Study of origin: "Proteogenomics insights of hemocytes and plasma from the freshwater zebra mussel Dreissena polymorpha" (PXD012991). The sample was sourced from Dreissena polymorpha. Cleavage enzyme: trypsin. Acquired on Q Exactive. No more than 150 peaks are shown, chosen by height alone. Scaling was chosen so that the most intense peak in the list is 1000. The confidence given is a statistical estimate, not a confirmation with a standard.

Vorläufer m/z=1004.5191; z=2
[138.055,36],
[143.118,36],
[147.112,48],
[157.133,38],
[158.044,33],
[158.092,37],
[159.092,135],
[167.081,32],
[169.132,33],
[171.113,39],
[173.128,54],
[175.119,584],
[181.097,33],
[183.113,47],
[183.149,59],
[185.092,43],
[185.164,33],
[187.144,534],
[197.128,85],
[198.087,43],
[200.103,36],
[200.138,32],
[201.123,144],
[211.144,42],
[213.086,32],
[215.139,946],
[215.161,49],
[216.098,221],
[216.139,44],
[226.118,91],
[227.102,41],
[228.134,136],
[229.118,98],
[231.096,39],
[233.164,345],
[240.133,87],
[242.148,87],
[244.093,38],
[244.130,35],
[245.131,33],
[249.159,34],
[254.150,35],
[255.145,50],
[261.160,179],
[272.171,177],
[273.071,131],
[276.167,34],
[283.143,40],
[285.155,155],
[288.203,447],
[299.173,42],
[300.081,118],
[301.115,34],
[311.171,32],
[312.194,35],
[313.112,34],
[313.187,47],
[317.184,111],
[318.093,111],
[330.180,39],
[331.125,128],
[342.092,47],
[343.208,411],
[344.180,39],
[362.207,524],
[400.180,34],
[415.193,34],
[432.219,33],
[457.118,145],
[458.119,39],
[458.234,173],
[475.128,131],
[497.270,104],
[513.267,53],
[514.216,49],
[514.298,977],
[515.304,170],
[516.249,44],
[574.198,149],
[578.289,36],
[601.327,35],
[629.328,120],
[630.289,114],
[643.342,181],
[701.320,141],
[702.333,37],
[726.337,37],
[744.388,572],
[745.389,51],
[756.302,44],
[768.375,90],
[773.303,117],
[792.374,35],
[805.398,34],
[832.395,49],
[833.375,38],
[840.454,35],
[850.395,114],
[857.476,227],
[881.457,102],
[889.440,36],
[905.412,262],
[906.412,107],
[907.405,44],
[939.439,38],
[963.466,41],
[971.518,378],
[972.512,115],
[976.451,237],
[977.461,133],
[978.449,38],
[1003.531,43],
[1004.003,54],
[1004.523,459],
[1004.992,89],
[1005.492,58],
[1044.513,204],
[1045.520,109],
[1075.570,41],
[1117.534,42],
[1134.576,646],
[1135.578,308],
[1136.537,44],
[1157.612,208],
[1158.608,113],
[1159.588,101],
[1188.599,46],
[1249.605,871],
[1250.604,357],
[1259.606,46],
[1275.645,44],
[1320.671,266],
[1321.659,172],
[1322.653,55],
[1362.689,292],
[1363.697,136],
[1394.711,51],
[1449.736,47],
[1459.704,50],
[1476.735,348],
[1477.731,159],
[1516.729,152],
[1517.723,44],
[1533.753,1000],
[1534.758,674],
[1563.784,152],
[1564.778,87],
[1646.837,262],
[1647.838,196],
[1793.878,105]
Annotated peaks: 175.12 y1+ +R, 288.20 y2+ +L, 514.30 y4+ +PE, 643.34 y5+ +E, 744.39 y6+ +T, 857.48 y7+ +I, 971.52 y8+ +N, 1134.58 y9+ +Y, 1249.61 y10+ +D, 1362.69 y11+ +L, 1476.74 y12+ +N, 1533.75 y13+ +G, 1646.84 y14+ +I, 215.14 b2+ +TL, 362.21 b3+ +F, 158.09 y1-NH3+, 497.27 y4-NH3+, 1459.70 y12-NH3+, 1516.73 y13-NH3+, 197.13 b2-H2O+, 629.33 b6-NH3+, 187.14 a2+, 1004.52 prec++, 143.12 internal IG-CO, 171.11 internal IG, 200.14 internal NL-CO, 201.12 internal LD-CO, 213.09 internal TE-H2O, 227.10 internal EP, 228.13 internal NL, 229.12 internal LD, 231.10 internal TE, 233.16 internal LF-CO, 261.16 internal LF, 285.16 internal IGN, 344.18 internal ITE, 400.18 internal GNLD, 515.30 y4+ iso1, 745.39 y6+ iso1, 1135.58 y9+ iso1, 1250.60 y10+ iso1, 1363.70 y11+ iso1, 1477.73 y12+ iso1, 1517.72 y13-NH3+ iso1, 1534.76 y13+ iso1, 1647.84 y14+ iso1
Hits:
1) TLFIGNLDYNITEPELR: 0.99
Molecular formula: C91H142N22O29
Calculated monoisotopic mass: 2007.0313 Da
Matched intensity: 62%
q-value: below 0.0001
From protein: RNA-binding protein 15 (DPMN_004839, A0A9D4MTE4)
Organism: Dreissena polymorpha
Order not shown by the fragments: T1-L2, P14-E15